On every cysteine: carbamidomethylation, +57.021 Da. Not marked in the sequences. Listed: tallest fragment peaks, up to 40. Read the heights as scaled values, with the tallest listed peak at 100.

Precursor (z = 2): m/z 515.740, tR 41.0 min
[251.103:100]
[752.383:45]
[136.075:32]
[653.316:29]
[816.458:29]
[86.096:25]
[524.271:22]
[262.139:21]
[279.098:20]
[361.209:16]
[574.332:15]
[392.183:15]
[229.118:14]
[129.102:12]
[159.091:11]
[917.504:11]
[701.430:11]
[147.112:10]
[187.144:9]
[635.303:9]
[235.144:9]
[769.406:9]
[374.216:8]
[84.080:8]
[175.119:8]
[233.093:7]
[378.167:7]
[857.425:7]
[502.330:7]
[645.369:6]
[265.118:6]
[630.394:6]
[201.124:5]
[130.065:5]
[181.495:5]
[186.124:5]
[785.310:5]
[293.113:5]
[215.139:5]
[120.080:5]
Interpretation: DYVEYVDK
Estimated probability: 0.99
Mods: none
Chemical formula: C47H67N9O17
Calculated monoisotopic mass: 1029.4655 Da
Share of listed intensity explained: 64%
Measured neutral mass: 1029.465 Da
Assigned peaks: y1 at 147.112, y2 at 262.139, y3 at 361.209, y4 at 524.271, y5 at 653.316, y6 at 752.383, b2 at 279.098, b3 at 378.167, y1-H2O at 129.102, y5-H2O at 635.303, a2 at 251.103, int. VE-CO at 201.124, int. VE at 229.118, int. EY-CO at 265.118, int. EY at 293.113, int. YVE at 392.183, immonium K-NH3 at 84.080, immonium Y at 136.075

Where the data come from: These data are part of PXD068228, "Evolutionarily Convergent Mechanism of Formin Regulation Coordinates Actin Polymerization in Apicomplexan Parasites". Origin (species): Toxoplasma gondii ME49. Experimental condition: strain: ME49; extract: in-gel tryptic digest. Cleavage enzyme: trypsin. Analysis was carried out on Orbitrap Eclipse.